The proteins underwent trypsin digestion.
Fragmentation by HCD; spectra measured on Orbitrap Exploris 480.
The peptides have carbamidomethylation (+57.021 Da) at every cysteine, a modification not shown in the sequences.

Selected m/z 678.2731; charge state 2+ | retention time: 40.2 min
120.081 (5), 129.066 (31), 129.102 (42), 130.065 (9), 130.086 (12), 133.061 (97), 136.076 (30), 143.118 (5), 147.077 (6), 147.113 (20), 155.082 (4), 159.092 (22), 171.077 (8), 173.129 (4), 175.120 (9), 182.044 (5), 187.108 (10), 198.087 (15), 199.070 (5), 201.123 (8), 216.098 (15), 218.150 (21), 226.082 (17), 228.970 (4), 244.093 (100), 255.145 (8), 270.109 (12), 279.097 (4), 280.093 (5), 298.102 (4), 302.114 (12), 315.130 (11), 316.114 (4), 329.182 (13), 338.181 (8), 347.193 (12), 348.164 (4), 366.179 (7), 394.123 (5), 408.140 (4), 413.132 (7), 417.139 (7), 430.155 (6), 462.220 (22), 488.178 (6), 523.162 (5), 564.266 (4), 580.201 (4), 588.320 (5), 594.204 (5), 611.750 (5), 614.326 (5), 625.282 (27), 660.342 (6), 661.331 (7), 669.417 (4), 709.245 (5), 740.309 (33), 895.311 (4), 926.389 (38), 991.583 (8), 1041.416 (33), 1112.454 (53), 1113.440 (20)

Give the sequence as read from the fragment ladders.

The precursor ion at m/z 678.2731 carries charge 2+, so its neutral mass is 1354.532 Da.

The y series goes from the C-terminus, and its starting value is water plus a proton (19.018):
y1 147.113: +128.095 = K
y2 218.150: +71.037 = A
y3 347.193: +129.043 = E
y4 462.220: +115.027 = D
y5 625.282: +163.062 = Y
y6 740.309: +115.027 = D
y7 926.389: +186.080 = W
y8 1041.416: +115.027 = D
y9 1112.454: +71.038 = A
Beyond the last y ion, up to the whole peptide (MH+): 243.08 = a gap that could be D + Q, or E + N, or G + W

Reading the b ions from the N-terminus, with a proton (1.007) as the start:
b2 244.093: +243.086 = a gap that could be D + Q, or E + N, or G + W
b3 315.130: +71.037 = A
b4 430.155: +115.025 = D

From these steps alone: {243.086}ADWDYDEAK.

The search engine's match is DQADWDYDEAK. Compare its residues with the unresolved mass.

243.086 = DQ (calculated 243.086)
Peptide mass: 1354.531 Da (calculated).

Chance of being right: 99%
Peak identities:
129.102: y1-H2O
130.086: y1-NH3
136.076: immonium Y
147.113: y1
159.092: immonium W
201.123: y2-NH3
216.098: a2
218.150: y2
226.082: b2-H2O
244.093: b2
279.097: internal-DY
298.102: b3-NH3
302.114: internal-DW
315.130: b3
316.114: internal-DEA
329.182: y3-H2O
347.193: y3
394.123: internal-DYD
408.140: internal-YDE
413.132: b4-NH3
417.139: internal-DWD
430.155: b4
462.220: y4
488.178: internal-ADWD
580.201: internal-DWDY
611.750: y10-H2O++
625.282: y5
740.309: y6
926.389: y7
1041.416: y8
1112.454: y9